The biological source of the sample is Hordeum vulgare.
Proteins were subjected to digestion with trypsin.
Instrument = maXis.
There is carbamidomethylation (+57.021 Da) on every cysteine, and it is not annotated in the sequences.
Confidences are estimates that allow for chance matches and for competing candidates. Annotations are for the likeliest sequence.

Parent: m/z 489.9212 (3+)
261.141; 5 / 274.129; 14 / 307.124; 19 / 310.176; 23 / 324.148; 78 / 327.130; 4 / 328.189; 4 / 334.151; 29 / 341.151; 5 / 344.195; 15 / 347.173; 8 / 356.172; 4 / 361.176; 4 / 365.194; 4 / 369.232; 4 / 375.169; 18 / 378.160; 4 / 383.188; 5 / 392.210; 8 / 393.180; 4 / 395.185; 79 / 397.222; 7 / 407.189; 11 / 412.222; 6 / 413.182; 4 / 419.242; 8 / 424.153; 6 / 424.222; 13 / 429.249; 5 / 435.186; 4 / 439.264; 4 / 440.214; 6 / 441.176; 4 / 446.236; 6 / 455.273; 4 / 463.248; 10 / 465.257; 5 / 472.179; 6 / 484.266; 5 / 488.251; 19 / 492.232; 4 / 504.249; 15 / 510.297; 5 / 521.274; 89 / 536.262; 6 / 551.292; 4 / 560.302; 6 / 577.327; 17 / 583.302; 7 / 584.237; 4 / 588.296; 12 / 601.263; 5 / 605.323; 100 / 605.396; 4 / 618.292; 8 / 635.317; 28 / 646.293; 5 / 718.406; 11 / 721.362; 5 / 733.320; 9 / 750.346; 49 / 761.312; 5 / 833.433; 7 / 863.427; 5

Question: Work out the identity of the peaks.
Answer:
310.176  y2 +YK
424.222  y3 +N
521.274  y4 +P
261.141  y4++
635.317  y5 +N
750.346  y6 +D
863.427  y7 +I
324.148  b2 +WH
395.185  b3 +A
492.232  b4 +P
605.323  b5 +L
718.406  b6 +I
833.433  b7 +D
407.189  y3-NH3
504.249  y4-NH3
618.292  y5-NH3
733.320  y6-NH3
577.327  a5
327.130  internal-DNP
375.169  internal-PNY
419.242  internal-HAPL
440.214  internal-IDNP
441.176  internal-DNPN

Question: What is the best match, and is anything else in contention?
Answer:
1. WHAPLIDNPNYK (confident)

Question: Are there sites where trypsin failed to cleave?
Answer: None were missed.

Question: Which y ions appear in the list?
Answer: y2, y3, y4, y5, y6 and y7.

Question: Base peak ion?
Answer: For m/z 605.323, the assignment is b5: the first 5 residues (WHAPL), charge 1+.

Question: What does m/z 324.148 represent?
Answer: The ion b2 gives the peak at m/z 324.148; it corresponds to the first 2 residues (WH), charge 1+.